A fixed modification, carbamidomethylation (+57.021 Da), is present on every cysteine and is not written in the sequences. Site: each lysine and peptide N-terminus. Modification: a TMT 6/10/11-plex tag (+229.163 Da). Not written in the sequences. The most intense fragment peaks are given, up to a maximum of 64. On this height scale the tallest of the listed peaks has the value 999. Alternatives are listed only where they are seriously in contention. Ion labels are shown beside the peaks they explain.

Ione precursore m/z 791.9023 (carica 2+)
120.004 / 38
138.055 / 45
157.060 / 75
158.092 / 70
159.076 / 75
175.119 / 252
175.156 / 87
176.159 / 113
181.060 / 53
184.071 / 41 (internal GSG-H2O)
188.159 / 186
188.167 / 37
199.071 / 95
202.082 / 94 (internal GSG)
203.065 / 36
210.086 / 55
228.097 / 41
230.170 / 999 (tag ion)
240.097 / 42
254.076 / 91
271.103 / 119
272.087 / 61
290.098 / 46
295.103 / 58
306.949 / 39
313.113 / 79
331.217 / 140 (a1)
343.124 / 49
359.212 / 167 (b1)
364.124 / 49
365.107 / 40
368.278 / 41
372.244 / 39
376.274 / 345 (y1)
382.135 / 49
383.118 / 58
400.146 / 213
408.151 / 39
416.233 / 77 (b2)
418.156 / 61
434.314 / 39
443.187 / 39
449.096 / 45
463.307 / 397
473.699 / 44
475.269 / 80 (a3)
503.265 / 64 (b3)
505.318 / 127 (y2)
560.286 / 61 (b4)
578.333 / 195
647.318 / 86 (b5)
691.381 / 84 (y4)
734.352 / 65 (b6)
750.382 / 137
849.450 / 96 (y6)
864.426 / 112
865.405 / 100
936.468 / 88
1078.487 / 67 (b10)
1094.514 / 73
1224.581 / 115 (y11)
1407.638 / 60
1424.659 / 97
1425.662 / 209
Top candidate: EGSGSSGTGEQ[Deamidated]K
How sure: 99%
Monoisotopic mass: 1581.7888 Da
Precursor error: +0.8 ppm
Matched intensity: 40%
Cleavages seen: 9 of 11
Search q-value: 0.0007
Source protein: Stress-70 protein, mitochondrial (HSPA9, P38646)
Species: Homo sapiens
Precursor neutral mass: 1581.790 Da
Stretches of unproven order: G7-T8, G9-E10

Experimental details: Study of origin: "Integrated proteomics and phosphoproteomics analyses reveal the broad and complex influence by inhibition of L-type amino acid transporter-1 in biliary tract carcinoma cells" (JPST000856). Sample: Homo sapiens. Recorded for this sample: strain: KKU-213; material: biliary tract cancer cells; extract: whole proteome. The proteins underwent trypsin digestion. Data were collected on Q Exactive.